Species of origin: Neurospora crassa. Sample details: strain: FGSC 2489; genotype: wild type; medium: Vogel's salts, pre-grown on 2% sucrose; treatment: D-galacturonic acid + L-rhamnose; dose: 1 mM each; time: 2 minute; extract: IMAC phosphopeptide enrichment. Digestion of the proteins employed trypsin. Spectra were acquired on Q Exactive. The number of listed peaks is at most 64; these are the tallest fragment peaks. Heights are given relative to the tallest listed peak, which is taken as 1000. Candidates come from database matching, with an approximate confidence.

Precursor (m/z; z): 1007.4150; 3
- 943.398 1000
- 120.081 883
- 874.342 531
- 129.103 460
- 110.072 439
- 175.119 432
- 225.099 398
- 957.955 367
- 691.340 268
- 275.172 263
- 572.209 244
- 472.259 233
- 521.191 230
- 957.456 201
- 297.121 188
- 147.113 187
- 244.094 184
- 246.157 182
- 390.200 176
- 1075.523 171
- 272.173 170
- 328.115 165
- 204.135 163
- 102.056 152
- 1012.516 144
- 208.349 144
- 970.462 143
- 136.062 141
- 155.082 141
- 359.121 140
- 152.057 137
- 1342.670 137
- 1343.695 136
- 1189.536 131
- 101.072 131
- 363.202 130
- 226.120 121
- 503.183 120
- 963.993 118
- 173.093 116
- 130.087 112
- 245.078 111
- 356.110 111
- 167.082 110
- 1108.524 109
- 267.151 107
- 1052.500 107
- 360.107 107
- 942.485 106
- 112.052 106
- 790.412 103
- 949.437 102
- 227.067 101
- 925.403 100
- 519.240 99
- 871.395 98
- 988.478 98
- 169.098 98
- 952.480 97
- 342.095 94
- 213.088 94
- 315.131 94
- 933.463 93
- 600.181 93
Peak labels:
| m/z | ion |
|---|---|
| 943.40 | y9-98 |
| 120.08 | Imm-F |
| 129.10 | y1-18 |
| 275.17 | y3 |
| 521.19 | y9(2+) |
| 297.12 | b3-18 |
| 147.11 | y1 |
| 244.09 | DAG internal |
| 390.20 | y4 |
| 204.14 | y2 |
| 102.06 | a1 |
| 970.46 | b10 |
| 359.12 | DQD internal |
| 101.07 | Imm-Q |
| 173.09 | a2 |
| 130.09 | y1-17 |
| 360.11 | DDE internal |
| 519.24 | y5 |
| 871.40 | b9 |
| 342.10 | DDE-18 internal |
| 315.13 | b3 |
Top hit: EANAGNKGEVFFDQDDEIPS[Phospho]EEEDAGK, 0.90
Modifications: phosphorylation on S20
Chemical formula: C123H183N32O55P
Bonds covered: 9 of 26
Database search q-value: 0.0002
Protein: Splicing factor 3b (NCU05452, F5H933)
Protein's organism: Neurospora crassa
Measured neutral mass: 3019.223 Da